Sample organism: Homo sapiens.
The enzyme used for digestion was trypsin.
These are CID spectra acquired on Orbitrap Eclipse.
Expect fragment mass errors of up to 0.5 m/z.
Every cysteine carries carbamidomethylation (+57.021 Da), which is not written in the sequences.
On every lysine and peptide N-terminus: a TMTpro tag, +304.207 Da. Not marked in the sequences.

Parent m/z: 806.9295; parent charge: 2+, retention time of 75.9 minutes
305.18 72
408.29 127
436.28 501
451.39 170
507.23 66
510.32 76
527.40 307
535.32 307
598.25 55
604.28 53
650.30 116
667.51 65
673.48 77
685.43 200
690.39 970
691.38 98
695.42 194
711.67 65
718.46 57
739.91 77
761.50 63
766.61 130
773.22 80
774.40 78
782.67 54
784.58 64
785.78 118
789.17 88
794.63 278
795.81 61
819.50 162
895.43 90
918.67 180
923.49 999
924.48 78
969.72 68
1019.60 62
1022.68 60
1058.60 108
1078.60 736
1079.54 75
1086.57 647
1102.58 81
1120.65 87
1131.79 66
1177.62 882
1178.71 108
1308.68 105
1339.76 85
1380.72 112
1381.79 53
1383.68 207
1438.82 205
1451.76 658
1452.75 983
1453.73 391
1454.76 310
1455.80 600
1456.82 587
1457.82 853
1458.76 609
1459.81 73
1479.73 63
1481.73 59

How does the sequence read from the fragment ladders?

The precursor m/z of 806.9295 at charge 2+ translates to a neutral mass of 1611.844 Da.

The y series is read from the C-terminus and starts from water plus a proton (19.018):
y(n) 527.40: +508.38 = an unread stretch
y(n) 690.39: +162.99 = Y
y(n) 819.50: +129.11 = E
y(n) 918.67: +99.17 = V
y(n) 1078.60: +159.93 = C(+57.02)
y(n) 1177.62: +99.02 = V
Last y ion to MH+: 435.23 = M with the terminal +304.21

The b series is read from the N-terminus and starts from a proton (1.007):
b1 436.28: +435.27 = M with the terminal +304.21
b2 535.32: +99.04 = V
b3 695.42: +160.10 = C(+57.02)
b4 794.63: +99.21 = V
b5 923.49: +128.86 = E
b6 1086.57: +163.08 = Y
b(n) 1339.76: +253.19 = maybe P + R; order not shown
b(n) 1438.82: +99.06 = V
From the final b ion to the whole peptide (MH+ minus water): 156.02 = R

Putting the steps together: MVCVEY[253.19 Da]VR. This is not a full sequence.

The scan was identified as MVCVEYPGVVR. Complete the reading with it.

PGV weighs 253.143, for the gap of 253.19.
Whole peptide: calculated 1611.844 Da, measured 1611.844.

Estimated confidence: 99%
Peak labels: {"923.49": "b5", "690.39": "y6", "1177.62": "y10", "1078.60": "y9", "1086.57": "b6", "436.28": "b1", "535.32": "b2", "527.40": "y5", "794.63": "b4", "1438.82": "b10", "695.42": "b3", "918.67": "y8", "819.50": "y7", "766.61": "a4", "408.29": "a1", "1058.60": "a6", "1178.71": "y10 isotope", "691.38": "y6 isotope", "1339.76": "b9", "924.48": "b5 isotope", "673.48": "y6-NH3", "510.32": "y5-NH3", "1079.54": "y9 isotope", "667.51": "a3", "795.81": "b4 isotope"}